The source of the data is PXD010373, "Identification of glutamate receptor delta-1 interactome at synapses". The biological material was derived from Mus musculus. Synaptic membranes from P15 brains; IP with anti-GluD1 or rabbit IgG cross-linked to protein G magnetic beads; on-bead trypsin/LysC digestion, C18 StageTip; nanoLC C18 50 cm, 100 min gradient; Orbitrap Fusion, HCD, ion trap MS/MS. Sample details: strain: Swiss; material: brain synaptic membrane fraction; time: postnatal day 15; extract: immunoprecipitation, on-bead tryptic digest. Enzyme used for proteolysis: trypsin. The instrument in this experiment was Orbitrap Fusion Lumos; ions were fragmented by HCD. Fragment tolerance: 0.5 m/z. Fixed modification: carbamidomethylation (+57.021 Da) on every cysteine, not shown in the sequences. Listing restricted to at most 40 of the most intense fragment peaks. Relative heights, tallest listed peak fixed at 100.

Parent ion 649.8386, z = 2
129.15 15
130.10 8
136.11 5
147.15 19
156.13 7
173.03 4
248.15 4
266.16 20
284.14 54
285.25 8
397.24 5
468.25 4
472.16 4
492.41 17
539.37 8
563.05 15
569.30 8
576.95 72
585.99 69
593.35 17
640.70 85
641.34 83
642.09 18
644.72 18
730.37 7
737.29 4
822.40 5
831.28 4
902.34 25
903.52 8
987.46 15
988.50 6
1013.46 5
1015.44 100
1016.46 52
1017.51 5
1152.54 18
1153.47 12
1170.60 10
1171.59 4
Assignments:
147.15 → y1
284.14 → y2
397.24 → y3
468.25 → y4
569.30 → y5
492.41 → y8++
472.16 → b4
730.37 → b6
831.28 → b7
902.34 → b8
1015.44 → b9
1152.54 → b10
576.95 → b10++
129.15 → y1-H2O
266.16 → y2-H2O
173.03 → a2
987.46 → a9
640.70 → parent-H2O++
903.52 → b8 isotope
1016.46 → b9 isotope
1153.47 → b10 isotope
Assignment: SLDREETAIHK, 99%
Modifications: none
Molecular formula: C54H91N17O20
Calculated mass: 1297.6626 Da
Mass error: +0.0 ppm
Intensity explained: 65%
Bond coverage: 7 of 10
Protein: Protocadherin 9 (Pcdh9, F8VPK8)
Residues: 317-327
Taxon: Mus musculus
Measured neutral mass: 1297.663 Da
Residues the ladder does not order: S1-D3